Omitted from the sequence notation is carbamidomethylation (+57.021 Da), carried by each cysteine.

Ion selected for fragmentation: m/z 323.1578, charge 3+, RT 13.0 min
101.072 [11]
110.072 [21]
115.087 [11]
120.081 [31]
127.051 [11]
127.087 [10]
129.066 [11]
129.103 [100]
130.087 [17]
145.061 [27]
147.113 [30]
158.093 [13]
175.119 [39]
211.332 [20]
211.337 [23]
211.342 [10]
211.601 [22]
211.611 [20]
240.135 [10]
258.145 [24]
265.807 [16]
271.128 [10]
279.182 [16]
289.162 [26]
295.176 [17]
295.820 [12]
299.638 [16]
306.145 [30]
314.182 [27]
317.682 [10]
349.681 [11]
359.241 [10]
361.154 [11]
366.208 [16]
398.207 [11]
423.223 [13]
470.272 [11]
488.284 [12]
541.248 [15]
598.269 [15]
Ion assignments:
y1 +K: 147.113
y3 +FE: 423.223
y5^2+ +M[Oxidation]K: 349.681
y6^2+ +P: 398.207
y6^3+: 265.807
y1-H2O: 129.103
y1-NH3: 130.087
y2-H2O: 258.145
y5-CH4SO^2+: 317.682
y6-CH4SO^2+: 366.208
a2: 145.061
Imm-F: 120.081
Best candidate: DGPM[Oxidation]KFEK
Match confidence: almost certain
Alternatives: none in contention
Precursor mass error: +3.6 ppm
Share of listed intensity explained: 40%
Bonds covered: 4 of 7
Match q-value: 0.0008
From protein: Protein LSM14 homolog A (Lsm14a, Q8K2F8)
Position in protein: 286-293
Taxon: Mus musculus
Order not fixed by the main ion series: D1-G2, M4-K5, F6-E7

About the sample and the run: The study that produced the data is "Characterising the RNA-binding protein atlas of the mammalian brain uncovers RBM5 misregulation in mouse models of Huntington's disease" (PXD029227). Biological source: Mus musculus. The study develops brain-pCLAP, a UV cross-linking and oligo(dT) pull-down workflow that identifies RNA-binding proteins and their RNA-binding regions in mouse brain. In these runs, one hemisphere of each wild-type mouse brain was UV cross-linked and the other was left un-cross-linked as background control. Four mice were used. Sample conditions: material: brain hemisphere dissociated cells; genotype: wild type (R6/2 littermate); treatment: UV cross-linked (254 nm); extract: oligo(dT) pull-down of RNA-bound peptides; method: Q Exactive HF, C18 nanoLC, DDA. Enzymatic digestion was performed using trypsin. Which fragmentation method? HCD.